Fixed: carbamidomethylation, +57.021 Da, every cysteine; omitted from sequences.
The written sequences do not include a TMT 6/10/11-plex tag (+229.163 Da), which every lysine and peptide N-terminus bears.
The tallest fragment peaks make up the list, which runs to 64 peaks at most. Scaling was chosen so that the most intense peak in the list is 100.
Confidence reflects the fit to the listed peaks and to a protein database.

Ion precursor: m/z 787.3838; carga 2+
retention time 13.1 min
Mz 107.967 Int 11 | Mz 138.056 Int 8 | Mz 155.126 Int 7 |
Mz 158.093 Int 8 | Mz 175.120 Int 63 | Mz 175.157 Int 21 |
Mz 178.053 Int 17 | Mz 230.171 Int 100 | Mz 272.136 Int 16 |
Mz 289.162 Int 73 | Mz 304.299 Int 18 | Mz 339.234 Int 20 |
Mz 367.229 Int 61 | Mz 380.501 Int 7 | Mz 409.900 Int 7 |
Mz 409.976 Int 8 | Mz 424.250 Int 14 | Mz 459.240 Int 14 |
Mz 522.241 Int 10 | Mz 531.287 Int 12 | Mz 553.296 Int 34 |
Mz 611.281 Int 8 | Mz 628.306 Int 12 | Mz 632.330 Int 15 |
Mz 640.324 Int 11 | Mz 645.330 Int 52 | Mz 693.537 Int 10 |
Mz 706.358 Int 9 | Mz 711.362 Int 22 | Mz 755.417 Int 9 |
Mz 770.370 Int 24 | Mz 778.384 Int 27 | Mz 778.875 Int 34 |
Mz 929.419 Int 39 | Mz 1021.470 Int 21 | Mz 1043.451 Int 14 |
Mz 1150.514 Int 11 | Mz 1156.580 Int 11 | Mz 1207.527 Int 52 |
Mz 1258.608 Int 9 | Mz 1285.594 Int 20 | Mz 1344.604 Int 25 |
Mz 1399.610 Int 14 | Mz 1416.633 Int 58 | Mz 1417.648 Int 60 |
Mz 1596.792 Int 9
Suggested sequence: HGESAW[Dioxidation]NLENR
Match probability: 0.90
Runners-up: none close
PTMs: dioxidation on W6
Calculated monoisotopic mass: 1572.7484 Da
Precursor error: +3.0 ppm
Cleavages seen: 9 of 10
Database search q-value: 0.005
Protein: Phosphoglycerate mutase 1 (Pgam1, P25113)
Location: 11-21
Measured neutral mass: 1572.753 Da
Order taken from the database: L8-E9
Matched peaks:
- intact tag, 230.171
- y2, 289.162
- y1, 175.120
- b1, 367.229
- y5, 645.330
- y10, 1207.527
- prec-NH3++, 778.875
- b3, 553.296
- prec-H2O++, 778.384
- b5, 711.362
- y8, 1021.470
- b9, 1285.594
- a1, 339.234
- y2-NH3, 272.136
- b2, 424.250
- y4, 531.287
- y5-NH3, 628.306
- b4, 640.324
- y9, 1150.514
- b7++, 522.241
- y1-NH3, 158.093

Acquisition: Species of origin: Rattus norvegicus. Sample conditions: material: adenohypophysis; multiplexed conditions: negative control and GnRH (gonadorelin) treated. Proteins were subjected to digestion with trypsin. Peptides were fragmented with HCD and the spectra were recorded on Q Exactive HF.